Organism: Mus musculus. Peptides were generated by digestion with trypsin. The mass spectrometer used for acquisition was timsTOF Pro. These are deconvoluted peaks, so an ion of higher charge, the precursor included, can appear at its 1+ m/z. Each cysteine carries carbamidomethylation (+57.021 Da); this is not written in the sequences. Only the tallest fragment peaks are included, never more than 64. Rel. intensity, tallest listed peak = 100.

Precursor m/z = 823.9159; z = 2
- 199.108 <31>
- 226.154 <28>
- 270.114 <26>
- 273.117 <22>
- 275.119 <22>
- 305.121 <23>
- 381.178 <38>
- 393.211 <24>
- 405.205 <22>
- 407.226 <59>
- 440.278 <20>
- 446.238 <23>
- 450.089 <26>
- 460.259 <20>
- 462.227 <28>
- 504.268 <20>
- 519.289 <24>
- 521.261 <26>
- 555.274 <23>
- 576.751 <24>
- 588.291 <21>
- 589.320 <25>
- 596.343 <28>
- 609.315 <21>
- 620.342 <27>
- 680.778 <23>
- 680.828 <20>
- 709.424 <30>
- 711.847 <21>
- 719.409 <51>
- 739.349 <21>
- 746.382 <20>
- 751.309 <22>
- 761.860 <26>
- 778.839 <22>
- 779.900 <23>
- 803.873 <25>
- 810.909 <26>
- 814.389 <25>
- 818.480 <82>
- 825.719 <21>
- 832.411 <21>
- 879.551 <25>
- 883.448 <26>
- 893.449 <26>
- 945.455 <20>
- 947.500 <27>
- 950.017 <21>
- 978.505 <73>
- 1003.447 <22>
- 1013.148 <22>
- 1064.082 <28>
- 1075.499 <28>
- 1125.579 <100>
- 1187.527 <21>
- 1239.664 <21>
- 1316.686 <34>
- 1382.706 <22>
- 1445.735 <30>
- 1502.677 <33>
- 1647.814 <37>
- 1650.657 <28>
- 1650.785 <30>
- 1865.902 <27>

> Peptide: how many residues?
Peptide length = 14 residues.

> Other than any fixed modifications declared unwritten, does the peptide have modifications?
None.

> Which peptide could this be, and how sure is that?
TYSGLFCVVVNPYK (99%)

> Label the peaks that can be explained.
407.226,y(3)
620.342,y(5)
719.409,y(6)
818.480,y(7)
978.505,y(8)
1125.579,y(9)
1382.706,y(12)

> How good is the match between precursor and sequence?
The computed m/z is 823.9160; the error is therefore -0.1 ppm.

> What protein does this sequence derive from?
Myosin-11 (Myh11, O08638), residues 116 to 129.

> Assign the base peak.
For m/z 1125.579, the assignment is y(9): the last 9 residues (FCVVVNPYK), charge 1+.

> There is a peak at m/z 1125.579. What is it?
Ion y(9) is the peak at m/z 1125.579: the last 9 residues (FCVVVNPYK), charge 1+.